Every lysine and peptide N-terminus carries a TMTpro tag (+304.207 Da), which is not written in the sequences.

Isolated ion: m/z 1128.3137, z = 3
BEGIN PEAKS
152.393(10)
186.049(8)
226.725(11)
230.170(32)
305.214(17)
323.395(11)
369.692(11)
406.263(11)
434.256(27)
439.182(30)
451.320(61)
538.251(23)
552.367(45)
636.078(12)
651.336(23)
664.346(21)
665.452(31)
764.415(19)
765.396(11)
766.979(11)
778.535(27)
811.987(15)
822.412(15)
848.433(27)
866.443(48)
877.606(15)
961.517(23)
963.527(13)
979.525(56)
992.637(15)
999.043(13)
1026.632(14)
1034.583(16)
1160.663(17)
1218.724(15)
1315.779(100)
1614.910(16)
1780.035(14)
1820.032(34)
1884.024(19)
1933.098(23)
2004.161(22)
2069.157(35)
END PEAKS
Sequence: ETETTLPIKM(+15.99)DLAPPEDVLLTK 99%
Modified residues: oxidation on M10 | Share of listed intensity explained: 70% | Cleavages seen: 14 of 21 | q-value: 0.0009 | Protein: Microtubule-associated protein 4 (Map4, P27546) | Protein positions: 348-369 | Observed mass: 3381.919 Da
Peak identities: 305.214 [whole tag], 406.263 [a1], 434.256 [b1], 439.182 [PPED internal], 451.320 [y1], 538.251 [PPEDV internal], 552.367 [y2], 651.336 [PPEDVL internal], 664.346 [b3], 665.452 [y3], 765.396 [b4], 778.535 [y4], 848.433 [b5-H2O], 866.443 [b5], 877.606 [y5], 961.517 [b6-H2O], 979.525 [b6], 992.637 [y6], 1034.583 [b13^2], 1218.724 [y8], 1315.779 [y9], 1820.032 [b11-CH4SO], 1884.024 [b11], 2004.161 [b13-CH4SO]

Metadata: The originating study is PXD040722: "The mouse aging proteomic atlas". Sample origin: Mus musculus. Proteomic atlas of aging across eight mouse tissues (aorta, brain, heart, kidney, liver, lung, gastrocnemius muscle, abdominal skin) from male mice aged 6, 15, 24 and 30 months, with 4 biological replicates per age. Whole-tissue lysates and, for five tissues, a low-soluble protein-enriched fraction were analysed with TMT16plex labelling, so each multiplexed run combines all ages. Sample conditions: strain: C57BL/6J; genotype: wild type; mixed in run: ages 6, 15, 24 and 30 months. Cleaved with trypsin. Acquisition instrument: Orbitrap Fusion Lumos.